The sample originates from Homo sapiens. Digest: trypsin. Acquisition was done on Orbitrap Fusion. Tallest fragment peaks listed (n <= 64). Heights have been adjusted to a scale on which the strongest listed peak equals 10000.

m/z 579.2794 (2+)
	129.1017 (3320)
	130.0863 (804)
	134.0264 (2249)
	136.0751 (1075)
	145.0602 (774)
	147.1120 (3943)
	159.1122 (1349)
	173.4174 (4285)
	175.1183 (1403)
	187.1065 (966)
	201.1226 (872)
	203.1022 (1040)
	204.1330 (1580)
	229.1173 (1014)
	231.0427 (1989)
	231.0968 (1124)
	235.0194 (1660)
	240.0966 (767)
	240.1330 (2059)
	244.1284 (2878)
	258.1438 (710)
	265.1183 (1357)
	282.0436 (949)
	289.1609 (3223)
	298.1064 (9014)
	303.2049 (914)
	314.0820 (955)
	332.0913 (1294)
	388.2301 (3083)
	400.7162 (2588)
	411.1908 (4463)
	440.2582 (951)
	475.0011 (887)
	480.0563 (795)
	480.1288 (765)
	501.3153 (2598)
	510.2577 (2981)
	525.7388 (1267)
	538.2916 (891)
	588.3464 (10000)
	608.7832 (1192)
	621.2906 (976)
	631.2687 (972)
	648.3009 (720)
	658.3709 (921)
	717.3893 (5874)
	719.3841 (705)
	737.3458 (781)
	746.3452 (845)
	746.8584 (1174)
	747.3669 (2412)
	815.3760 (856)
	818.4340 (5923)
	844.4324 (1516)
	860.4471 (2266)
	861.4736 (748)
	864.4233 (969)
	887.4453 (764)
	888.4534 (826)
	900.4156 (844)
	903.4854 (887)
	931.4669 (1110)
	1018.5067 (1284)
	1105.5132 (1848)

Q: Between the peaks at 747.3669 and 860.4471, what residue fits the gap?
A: Gap: 113.0802 | Match: leucine or isoleucine (L/I) | Residue mass: 113.0841

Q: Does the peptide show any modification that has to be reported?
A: Yes, it has trioxidation on C8.

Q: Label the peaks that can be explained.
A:
y1 +K: 147.1120
y2 +C(triox): 298.1064
y3 +L: 411.1908
y4 +V: 510.2577
y7 +NFE: 900.4156
b2 +KE: 258.1438
b5 +NFE: 648.3009
b6 +V: 747.3669
b7 +L: 860.4471
y1-H2O: 129.1017
y1-NH3: 130.0863
y5-H2O: 621.2906
b2-H2O: 240.1330
b5-NH3: 631.2687

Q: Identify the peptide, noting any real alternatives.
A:
1. KENFEVLC(triox)K - 0.90

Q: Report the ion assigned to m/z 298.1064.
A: The peak at m/z 298.1064 is assigned to y2, which represents the last 2 residues (CK), charge 1+.

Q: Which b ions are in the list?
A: b2, b5, b6 and b7.

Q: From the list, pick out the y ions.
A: y1, y2, y3, y4 and y7.

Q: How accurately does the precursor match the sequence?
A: From the calculated m/z, 579.2790, an error of +0.7 ppm follows.